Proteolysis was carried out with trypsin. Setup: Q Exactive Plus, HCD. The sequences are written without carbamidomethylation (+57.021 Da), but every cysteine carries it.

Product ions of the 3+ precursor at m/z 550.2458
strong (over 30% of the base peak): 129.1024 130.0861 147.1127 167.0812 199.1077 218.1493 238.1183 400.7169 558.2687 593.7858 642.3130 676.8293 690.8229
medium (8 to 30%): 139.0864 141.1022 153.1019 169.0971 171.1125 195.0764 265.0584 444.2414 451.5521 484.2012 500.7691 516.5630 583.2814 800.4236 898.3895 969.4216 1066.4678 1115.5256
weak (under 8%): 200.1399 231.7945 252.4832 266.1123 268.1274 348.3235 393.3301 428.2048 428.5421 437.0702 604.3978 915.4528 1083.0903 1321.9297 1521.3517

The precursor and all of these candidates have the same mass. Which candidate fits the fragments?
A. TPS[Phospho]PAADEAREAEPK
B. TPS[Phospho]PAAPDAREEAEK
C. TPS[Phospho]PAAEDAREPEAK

Result: C, TPS[Phospho]PAAEDAREPEAK.

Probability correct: 0.98
Peaks accounted for: y1-H2O at 129.1024 | y1-NH3 at 130.0861 | int. PA-CO at 141.1022 | y1 at 147.1127 | int. PA at 169.0971 | a2 at 171.1125 | b2 at 199.1077 | y2-H2O at 200.1399 | y2 at 218.1493 | int. PS[Phospho] at 265.0584 | b3-H3PO4 at 268.1274 | y7++ at 400.7169 | y12+++ at 428.5421 | y4 at 444.2414 | int. PAAED at 484.2012 | y14+++ at 516.5630 | y10++ at 558.2687 | y11++ at 593.7858 | y12++ at 642.3130 | y13-H3PO4++ at 676.8293 | y7 at 800.4236 | y8 at 915.4528 | y10 at 1115.5256